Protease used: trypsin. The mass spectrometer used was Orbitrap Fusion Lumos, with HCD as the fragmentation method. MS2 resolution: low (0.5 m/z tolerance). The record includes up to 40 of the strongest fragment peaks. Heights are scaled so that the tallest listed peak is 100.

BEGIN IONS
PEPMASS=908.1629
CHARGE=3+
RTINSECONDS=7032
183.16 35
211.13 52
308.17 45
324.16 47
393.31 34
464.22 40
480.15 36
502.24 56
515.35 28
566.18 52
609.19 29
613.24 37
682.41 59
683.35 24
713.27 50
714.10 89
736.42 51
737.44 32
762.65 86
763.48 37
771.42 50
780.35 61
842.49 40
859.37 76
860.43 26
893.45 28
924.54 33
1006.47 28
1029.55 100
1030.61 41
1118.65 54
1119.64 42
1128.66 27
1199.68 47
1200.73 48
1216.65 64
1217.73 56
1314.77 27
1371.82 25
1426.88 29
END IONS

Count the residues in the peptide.
The peptide has 25 residues.

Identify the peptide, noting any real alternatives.
AVPPEEIPPVVAPPIPLLLPT(+79.97)PEEK
Probability: 98%
Not ruled out: none close

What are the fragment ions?
y4+ = 502.24, y6+ = 780.35, y7+ = 893.45, y8+ = 1006.47, y9+ = 1119.64, y10+ = 1216.65, y10++ = 609.19, y12+ = 1426.88, y12++ = 714.10, y13++ = 762.65, b7+ = 736.42, b10+ = 1029.55, b10++ = 515.35, b11+ = 1128.66, b12+ = 1199.68, b17++ = 859.37, y6-H3PO4+ = 682.41, y10-H3PO4+ = 1118.65, b7+ isotope = 737.44, b10+ isotope = 1030.61, y10+ isotope = 1217.73

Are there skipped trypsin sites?
None present.

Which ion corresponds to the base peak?
The ion b10+ accounts for m/z 1029.55: the first 10 residues (AVPPEEIPPV), charge 1+.